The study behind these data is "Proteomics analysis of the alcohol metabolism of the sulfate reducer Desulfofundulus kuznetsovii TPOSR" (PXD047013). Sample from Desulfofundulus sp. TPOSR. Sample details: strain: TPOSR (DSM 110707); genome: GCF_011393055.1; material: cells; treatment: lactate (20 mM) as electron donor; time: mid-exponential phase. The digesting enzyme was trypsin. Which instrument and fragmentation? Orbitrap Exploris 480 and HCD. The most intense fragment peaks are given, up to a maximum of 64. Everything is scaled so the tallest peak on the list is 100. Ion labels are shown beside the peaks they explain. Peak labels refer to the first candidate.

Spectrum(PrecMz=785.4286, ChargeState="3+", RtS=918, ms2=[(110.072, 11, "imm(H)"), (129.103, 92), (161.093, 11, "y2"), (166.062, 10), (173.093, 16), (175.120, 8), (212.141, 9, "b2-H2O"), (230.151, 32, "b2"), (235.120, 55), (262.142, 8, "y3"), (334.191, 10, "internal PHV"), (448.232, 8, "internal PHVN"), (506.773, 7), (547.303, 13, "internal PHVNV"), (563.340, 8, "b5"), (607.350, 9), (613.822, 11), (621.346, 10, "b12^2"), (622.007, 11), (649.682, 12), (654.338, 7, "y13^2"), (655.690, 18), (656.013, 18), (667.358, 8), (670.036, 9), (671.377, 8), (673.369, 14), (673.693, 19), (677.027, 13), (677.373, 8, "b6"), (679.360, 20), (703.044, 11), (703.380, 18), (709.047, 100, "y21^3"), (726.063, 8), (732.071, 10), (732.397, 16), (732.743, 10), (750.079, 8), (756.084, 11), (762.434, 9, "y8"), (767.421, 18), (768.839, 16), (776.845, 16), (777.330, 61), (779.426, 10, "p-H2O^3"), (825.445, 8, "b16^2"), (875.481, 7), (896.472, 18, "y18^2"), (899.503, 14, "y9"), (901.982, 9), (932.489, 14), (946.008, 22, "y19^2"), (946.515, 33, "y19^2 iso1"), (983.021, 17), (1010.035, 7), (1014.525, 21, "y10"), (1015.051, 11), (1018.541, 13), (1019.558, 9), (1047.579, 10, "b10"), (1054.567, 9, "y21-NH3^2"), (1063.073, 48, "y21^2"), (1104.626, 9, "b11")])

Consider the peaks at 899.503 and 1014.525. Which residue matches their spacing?
The distance between the peaks is 115.022, which fits the residue mass of aspartate (D), 115.027.

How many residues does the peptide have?
It has 23 residues.

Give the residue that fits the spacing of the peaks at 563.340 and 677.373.
Delta = 114.033; match: asparagine (N) (residue mass 114.043).

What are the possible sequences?
* TKPHVNVGTIGHVDHGKTTLTAA: 99%